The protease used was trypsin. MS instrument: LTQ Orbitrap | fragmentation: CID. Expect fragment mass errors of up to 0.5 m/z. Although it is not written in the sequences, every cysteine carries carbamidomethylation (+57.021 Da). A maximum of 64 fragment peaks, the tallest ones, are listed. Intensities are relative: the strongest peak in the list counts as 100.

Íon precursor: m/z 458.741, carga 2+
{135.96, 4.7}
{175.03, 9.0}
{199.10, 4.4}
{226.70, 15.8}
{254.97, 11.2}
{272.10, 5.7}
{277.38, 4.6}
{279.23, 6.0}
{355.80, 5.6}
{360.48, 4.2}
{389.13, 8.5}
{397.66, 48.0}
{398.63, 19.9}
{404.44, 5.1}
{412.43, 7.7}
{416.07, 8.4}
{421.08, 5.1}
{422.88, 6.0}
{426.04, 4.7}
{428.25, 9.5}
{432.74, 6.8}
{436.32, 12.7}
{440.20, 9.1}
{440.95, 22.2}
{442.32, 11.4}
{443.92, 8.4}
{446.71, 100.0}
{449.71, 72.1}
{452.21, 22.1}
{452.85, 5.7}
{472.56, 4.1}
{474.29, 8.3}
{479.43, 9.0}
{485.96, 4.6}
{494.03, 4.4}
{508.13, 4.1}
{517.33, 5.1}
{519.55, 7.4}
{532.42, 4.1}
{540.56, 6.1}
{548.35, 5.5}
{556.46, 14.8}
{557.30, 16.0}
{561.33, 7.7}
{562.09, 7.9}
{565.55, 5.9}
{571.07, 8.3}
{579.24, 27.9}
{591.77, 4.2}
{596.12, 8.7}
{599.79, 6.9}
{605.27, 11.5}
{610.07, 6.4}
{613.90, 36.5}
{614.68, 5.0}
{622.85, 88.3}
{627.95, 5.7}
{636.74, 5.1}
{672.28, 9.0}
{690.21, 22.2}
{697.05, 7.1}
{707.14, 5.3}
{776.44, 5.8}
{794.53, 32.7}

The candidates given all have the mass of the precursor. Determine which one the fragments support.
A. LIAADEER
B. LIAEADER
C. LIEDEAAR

C
Totals of matched b and y ions: 5 for A, 3 for B and 7 for C.

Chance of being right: 95%
Assignments: 175.03 (y1), 561.33 (y5), 690.21 (y6), 428.25 (y4-H2O), 672.28 (y6-H2O), 199.10 (a2), 449.71 (precursor-H2O++)